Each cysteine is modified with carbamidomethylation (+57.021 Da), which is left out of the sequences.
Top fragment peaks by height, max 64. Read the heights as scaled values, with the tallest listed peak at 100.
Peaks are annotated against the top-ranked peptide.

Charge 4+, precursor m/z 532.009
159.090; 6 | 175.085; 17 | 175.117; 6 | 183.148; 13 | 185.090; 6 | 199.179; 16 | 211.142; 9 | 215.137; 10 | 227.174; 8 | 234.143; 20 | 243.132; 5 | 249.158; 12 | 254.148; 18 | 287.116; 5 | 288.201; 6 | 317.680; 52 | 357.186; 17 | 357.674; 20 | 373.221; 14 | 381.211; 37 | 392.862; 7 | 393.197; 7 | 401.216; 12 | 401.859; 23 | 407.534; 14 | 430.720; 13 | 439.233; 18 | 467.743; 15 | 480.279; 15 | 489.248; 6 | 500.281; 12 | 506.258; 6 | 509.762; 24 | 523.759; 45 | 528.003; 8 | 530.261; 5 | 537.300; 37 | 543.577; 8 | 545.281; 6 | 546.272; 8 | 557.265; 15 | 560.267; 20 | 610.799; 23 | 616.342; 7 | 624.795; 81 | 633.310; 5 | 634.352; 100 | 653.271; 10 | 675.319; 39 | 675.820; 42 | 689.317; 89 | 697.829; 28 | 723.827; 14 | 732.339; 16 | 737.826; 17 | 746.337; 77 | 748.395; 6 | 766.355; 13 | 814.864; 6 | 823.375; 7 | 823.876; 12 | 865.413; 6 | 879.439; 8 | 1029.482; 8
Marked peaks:
159.090: imm(W)
234.143: y2
254.148: PGV internal
317.680: y6 2+
357.186: b6 2+
381.211: y3
401.216: PGVF internal
430.720: b7 2+
480.279: y4
523.759: b8 2+
537.300: y5
557.265: b5
616.342: y6-H2O
624.795: b9 2+
634.352: y6
689.317: b10 2+
697.829: y11-H2O 2+
737.826: b11-NH3 2+
746.337: b11 2+
748.395: y7
814.864: b13-NH3 2+
823.375: b13 2+
823.876: b13 2+ M+1
1029.482: b8-NH3
Ranking: {"LRDGDRFWW(+15.99)ENPGVFSK": 0.75, "anything else": 0.25}

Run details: The biological source of the sample is Mus musculus. Conditions of this sample: material: neutrophils; treatment: fMLP; bait GST-Rac1-G15A; extract: GST-Rac1-G15A pull-down, high-pH reversed-phase fractions. Proteins were proteolysed with trypsin. The instrument in this experiment was Orbitrap Fusion Lumos; ions were fragmented by HCD.